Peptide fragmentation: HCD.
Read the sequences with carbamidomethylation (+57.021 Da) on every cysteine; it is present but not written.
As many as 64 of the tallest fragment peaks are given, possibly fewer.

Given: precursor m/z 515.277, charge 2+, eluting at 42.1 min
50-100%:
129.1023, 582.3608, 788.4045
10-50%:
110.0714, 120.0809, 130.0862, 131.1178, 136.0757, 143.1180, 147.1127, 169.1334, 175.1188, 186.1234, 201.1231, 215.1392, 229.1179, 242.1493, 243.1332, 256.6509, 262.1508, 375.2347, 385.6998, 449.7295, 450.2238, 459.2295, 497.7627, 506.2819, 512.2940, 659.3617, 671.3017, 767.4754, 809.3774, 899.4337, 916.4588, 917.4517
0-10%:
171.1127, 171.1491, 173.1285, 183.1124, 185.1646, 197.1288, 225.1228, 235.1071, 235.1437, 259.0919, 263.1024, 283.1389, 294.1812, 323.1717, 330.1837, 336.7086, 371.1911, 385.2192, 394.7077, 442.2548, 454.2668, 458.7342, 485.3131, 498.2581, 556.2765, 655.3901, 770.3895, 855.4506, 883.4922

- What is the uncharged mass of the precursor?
  That works out to 1028.539 Da: (m/z − 1.00728) × 2.

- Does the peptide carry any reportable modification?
  Modifications to report: none.

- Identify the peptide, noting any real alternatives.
  IQEFHLSR
Certainty: firm

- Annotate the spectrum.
  175.1188 y1, 262.1508 y2, 375.2347 y3, 512.2940 y4, 256.6509 y4^2, 659.3617 y5, 330.1837 y5^2, 788.4045 y6, 394.7077 y6^2, 916.4588 y7, 458.7342 y7^2, 242.1493 b2, 371.1911 b3, 770.3895 y6-H2O, 385.6998 y6-H2O^2, 899.4337 y7-NH3, 449.7295 y7-H2O^2, 450.2238 y7-NH3^2, 225.1228 b2-NH3, 173.1285 internal LS-CO, 183.1124 internal LS-H2O, 201.1231 internal LS, 110.0714 H immonium, 120.0809 F immonium

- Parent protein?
  Flap endonuclease 1 (FEN1, P39748), residues 204 to 211.

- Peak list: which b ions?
  b2 and b3.

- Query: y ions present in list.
  y1, y2, y3, y4, y5, y6 and y7.

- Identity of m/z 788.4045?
  The annotation at m/z 788.4045 is y6, which stands for the last 6 residues (EFHLSR), charge 1+.